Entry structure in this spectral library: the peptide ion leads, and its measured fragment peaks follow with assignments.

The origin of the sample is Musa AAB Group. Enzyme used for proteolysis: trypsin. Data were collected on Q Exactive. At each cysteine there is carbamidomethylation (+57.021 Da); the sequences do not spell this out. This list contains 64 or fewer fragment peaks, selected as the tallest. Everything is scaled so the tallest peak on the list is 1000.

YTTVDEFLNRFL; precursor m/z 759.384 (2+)
```
m=110.071 i=62
m=119.049 i=49
m=120.081 i=308 "immonium F"
m=129.102 i=154
m=136.075 i=950 "immonium Y"
m=143.118 i=47
m=155.118 i=80
m=157.105 i=36
m=159.089 i=38
m=171.121 i=44
m=173.128 i=422 "int. TV-CO"
m=175.103 i=101
m=183.119 i=80
m=185.109 i=160
m=192.102 i=556
m=201.123 i=198 "int. TV"
m=202.096 i=66
m=203.102 i=57 "int. TT"
m=213.139 i=38
m=215.117 i=62
m=230.081 i=64
m=237.123 i=723 "a2"
m=238.130 i=112
m=245.076 i=91 "int. DE"
m=247.107 i=435 "b2-H2O"
m=265.118 i=383 "b2"
m=266.128 i=72
m=279.168 i=109 "y2"
m=284.163 i=80
m=298.138 i=54 "int. TVD-H2O"
m=302.147 i=53
m=304.129 i=65
m=316.150 i=112 "int. TVD"
m=330.143 i=322
m=348.155 i=763 "b3-H2O"
m=366.165 i=93 "b3"
m=392.144 i=48 "int. DEF"
m=401.215 i=35
m=417.194 i=41 "int. TTVD"
m=419.226 i=44
m=427.181 i=42
m=429.212 i=43
m=435.270 i=152 "y3"
m=437.238 i=56
m=447.225 i=107 "b4-H2O"
m=531.302 i=38 "y4-H2O"
m=532.290 i=39 "y4-NH3"
m=544.239 i=39
m=549.313 i=420 "y4"
m=660.344 i=35
m=662.398 i=370 "y5"
m=775.374 i=68
m=809.466 i=465 "y6"
m=920.487 i=45
m=922.445 i=41
m=938.508 i=434 "y7"
m=975.476 i=45
m=1035.508 i=36
m=1036.525 i=61
m=1053.534 i=1000 "y8"
m=1152.601 i=356 "y9"
m=1239.583 i=39
m=1253.651 i=517 "y10"
m=1354.707 i=92 "y11"
```
Estimated confidence: near certain, 99%

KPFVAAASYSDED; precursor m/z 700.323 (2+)
```
m=101.071 i=177
m=102.055 i=337 "immonium E"
m=110.072 i=85
m=120.081 i=107 "immonium F"
m=129.102 i=1000
m=130.093 i=138
m=134.044 i=115 "y1"
m=136.076 i=620 "immonium Y"
m=143.106 i=84
m=147.113 i=178
m=178.054 i=88
m=185.111 i=187
m=199.152 i=131
m=200.140 i=92
m=203.066 i=194
m=213.123 i=99
m=217.087 i=135
m=223.108 i=73
m=226.154 i=108 "b2"
m=227.145 i=311
m=228.137 i=215
m=230.144 i=87
m=242.041 i=78
m=244.155 i=164
m=245.080 i=923 "y2-H2O"
m=246.154 i=380
m=251.102 i=104
m=258.145 i=93
m=263.087 i=166 "y2"
m=282.147 i=59
m=328.189 i=72
m=332.108 i=112 "int. SDE"
m=341.220 i=84
m=342.204 i=59
m=344.198 i=61 "int. PFV"
m=360.105 i=62 "y3-H2O"
m=361.221 i=321
m=378.116 i=73 "y3"
m=415.237 i=59 "int. PFVA"
m=424.254 i=112
m=441.271 i=282
m=442.267 i=126
m=455.285 i=283
m=472.292 i=133 "b4"
m=474.297 i=148
m=501.234 i=73
m=526.360 i=65
m=543.330 i=91 "b5"
m=554.354 i=124
m=614.368 i=135 "b6"
m=643.320 i=96
m=685.403 i=171 "b7"
m=754.429 i=88 "b8-H2O"
m=772.433 i=231 "b8"
m=801.443 i=92
m=872.443 i=76
m=900.514 i=59
m=935.504 i=144 "b9"
m=949.510 i=216
m=1022.537 i=122 "b10"
m=1023.520 i=96
m=1086.608 i=109
m=1137.552 i=281 "b11"
m=1143.594 i=105
```
Estimated confidence: near certain, 99%

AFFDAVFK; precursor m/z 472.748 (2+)
```
m=70.066 i=27
m=72.081 i=40 "immonium V"
m=84.055 i=43
m=86.097 i=36
m=120.081 i=1000 "immonium F"
m=129.102 i=68 "y1-H2O"
m=130.086 i=28 "y1-NH3"
m=143.118 i=10
m=147.113 i=67 "y1"
m=159.091 i=10
m=191.117 i=566 "a2"
m=219.115 i=107 "b2"
m=263.102 i=64 "int. FD"
m=267.149 i=37
m=276.170 i=14 "y2-H2O"
m=286.138 i=46 "int. DAV"
m=294.181 i=222 "y2"
m=295.177 i=40
m=300.691 i=12
m=334.140 i=132 "int. FDA"
m=393.248 i=31 "y3"
m=405.212 i=36
m=433.206 i=47 "int. FDAV"
m=464.287 i=62 "y4"
m=481.208 i=11 "b4"
m=579.315 i=52 "y5"
m=726.381 i=182 "y6"
```
Estimated confidence: near certain, 99%